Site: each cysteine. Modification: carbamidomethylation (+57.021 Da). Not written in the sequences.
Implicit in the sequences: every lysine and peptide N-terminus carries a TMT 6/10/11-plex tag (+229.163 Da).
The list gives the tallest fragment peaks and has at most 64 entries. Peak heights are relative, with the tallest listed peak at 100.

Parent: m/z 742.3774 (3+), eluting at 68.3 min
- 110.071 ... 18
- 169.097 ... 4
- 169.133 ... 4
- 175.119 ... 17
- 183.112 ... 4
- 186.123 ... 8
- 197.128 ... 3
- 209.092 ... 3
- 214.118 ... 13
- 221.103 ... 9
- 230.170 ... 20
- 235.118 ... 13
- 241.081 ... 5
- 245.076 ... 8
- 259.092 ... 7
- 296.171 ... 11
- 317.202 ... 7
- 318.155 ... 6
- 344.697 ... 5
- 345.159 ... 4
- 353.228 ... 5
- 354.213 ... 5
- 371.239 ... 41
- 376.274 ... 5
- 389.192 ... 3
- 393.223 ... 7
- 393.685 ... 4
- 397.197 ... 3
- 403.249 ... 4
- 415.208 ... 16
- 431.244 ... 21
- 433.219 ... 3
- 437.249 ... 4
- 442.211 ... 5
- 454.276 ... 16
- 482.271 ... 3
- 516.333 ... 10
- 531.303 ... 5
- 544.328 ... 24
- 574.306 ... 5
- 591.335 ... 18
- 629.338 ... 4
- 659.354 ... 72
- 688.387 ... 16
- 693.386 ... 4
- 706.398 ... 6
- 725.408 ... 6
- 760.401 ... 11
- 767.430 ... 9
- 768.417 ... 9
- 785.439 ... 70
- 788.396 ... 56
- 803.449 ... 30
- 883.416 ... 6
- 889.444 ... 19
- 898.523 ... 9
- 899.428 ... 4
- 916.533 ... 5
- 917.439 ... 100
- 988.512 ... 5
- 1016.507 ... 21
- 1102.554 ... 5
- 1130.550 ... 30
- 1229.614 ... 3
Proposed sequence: SNLDEEVNVIPPHT(+79.97)PVR
Conf.: 99%
Other candidates: none in contention
Mods: phosphorylation on T14
Elemental formula: C91[13C]4H155N25[15N]O33P
Error: +0.5 ppm
Protein's organism: Homo sapiens
Precursor neutral mass: 2224.110 Da
Stretches of unproven order: H13-T14, P15-V16
Peaks accounted for: 175.119 -> y1 | 371.239 -> y3 | 186.123 -> y3²⁺ | 345.159 -> y5²⁺ | 393.685 -> y6²⁺ | 883.416 -> y7 | 442.211 -> y7²⁺ | 317.202 -> b1 | 431.244 -> b2 | 544.328 -> b3 | 659.354 -> b4 | 788.396 -> b5 | 917.439 -> b6 | 1016.507 -> b7 | 1130.550 -> b8 | 1229.614 -> b9 | 353.228 -> y3-H2O | 354.213 -> y3-NH3 | 454.276 -> y4-H3PO4 | 591.335 -> y5-H3PO4 | 296.171 -> y5-H3PO4²⁺ | 688.387 -> y6-H3PO4 | 344.697 -> y6-H3PO4²⁺ | 785.439 -> y7-H3PO4 | 393.223 -> y7-H3PO4²⁺ | 898.523 -> y8-H3PO4 | 899.428 -> b6-H2O | 403.249 -> a2 | 516.333 -> a3 | 760.401 -> a5 | 889.444 -> a6 | 988.512 -> a7 | 1102.554 -> a8 | 169.133 -> internal PV-CO | 197.128 -> internal PV | 214.118 -> internal VN | 235.118 -> internal PH | 241.081 -> internal EE-H2O | 245.076 -> internal DE | 259.092 -> internal EE | 110.071 -> Imm-H | 230.170 -> intact tag

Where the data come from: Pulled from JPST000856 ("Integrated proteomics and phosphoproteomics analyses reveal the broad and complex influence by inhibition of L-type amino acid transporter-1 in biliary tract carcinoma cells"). The material is from Homo sapiens. Conditions of this sample: strain: HuCCT1; material: biliary tract cancer cells; extract: IMAC phosphopeptide enrichment. enzyme=trypsin. The experiment used Q Exactive as its mass spectrometer.